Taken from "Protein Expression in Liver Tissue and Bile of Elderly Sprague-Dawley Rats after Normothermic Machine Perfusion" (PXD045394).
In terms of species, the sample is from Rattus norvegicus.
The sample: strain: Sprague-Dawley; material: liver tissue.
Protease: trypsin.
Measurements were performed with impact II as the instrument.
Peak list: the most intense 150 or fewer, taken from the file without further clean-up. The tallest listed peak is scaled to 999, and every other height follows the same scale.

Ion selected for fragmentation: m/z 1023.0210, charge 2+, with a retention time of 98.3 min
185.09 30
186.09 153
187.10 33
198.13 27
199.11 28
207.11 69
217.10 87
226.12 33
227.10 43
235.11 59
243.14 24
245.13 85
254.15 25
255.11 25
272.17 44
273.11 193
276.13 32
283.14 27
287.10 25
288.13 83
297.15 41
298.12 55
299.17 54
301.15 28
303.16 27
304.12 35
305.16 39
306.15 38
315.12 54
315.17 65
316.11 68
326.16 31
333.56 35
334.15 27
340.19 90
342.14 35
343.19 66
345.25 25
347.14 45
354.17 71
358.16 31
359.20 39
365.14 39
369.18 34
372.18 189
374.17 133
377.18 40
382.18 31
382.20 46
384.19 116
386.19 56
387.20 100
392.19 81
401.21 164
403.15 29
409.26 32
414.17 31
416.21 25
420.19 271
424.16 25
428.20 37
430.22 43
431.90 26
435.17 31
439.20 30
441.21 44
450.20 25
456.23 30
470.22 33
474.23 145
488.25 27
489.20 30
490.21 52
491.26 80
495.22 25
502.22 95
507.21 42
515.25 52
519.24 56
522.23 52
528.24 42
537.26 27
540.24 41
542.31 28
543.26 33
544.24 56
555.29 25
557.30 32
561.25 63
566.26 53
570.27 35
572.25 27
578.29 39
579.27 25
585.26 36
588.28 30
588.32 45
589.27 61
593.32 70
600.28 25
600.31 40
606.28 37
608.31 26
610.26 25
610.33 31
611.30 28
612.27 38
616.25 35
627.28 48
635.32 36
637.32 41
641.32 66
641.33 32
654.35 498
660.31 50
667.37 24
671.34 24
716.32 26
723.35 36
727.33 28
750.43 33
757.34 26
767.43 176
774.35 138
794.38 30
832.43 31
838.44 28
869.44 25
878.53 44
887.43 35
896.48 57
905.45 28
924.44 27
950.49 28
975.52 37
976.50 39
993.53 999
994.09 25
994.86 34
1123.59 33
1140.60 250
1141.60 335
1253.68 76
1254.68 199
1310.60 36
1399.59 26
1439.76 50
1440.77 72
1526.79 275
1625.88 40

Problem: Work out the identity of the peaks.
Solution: 401.21 [y(3)+], 557.30 [y(5)+], 654.35 [y(6)+], 767.43 [y(7)+], 896.48 [y(8)+], 993.53 [y(9)+], 1140.60 [y(10)+], 1253.68 [y(11)+], 1439.76 [y(12)+], 1526.79 [y(13)+], 1625.88 [y(14)+], 235.11 [b(2)+], 306.15 [b(3)+], 420.19 [b(4)+], 519.24 [b(5)+], 606.28 [b(6)+], 905.45 [b(8)+], 384.19 [y(3)-NH3+], 637.32 [y(6)-NH3+], 975.52 [y(9)-H2O+], 976.50 [y(9)-NH3+], 1123.59 [y(10)-NH3+], 217.10 [b(2)-H2O+], 288.13 [b(3)-H2O+], 403.15 [b(4)-NH3+], 502.22 [b(5)-NH3+], 588.28 [b(6)-H2O+], 589.27 [b(6)-NH3+], 774.35 [b(7)-H2O+], 887.43 [b(8)-H2O+], 207.11 [a(2)+], 392.19 [a(4)+], 491.26 [a(5)+], 578.29 [a(6)+], 186.09 [internal AN], 199.11 [internal PE-CO], 227.10 [internal PE], 245.13 [internal FP], 254.15 [internal PGV], 283.14 [internal NVS-H2O], 301.15 [internal NVS], 340.19 [internal PEL], 374.17 [internal FPE], 387.20 [internal SWL], 1141.60 [y(10)+ M+1], 1440.77 [y(12)+ M+1]

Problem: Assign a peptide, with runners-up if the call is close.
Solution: FSANVSWLFPELPGVPER (firm)

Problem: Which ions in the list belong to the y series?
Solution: y3, y5, y6, y7, y8, y9, y10, y11, y12, y13 and y14.

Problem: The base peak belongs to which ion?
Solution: m/z 993.53 is due to y(9)+, that is, the last 9 residues (PELPGVPER), charge 1+.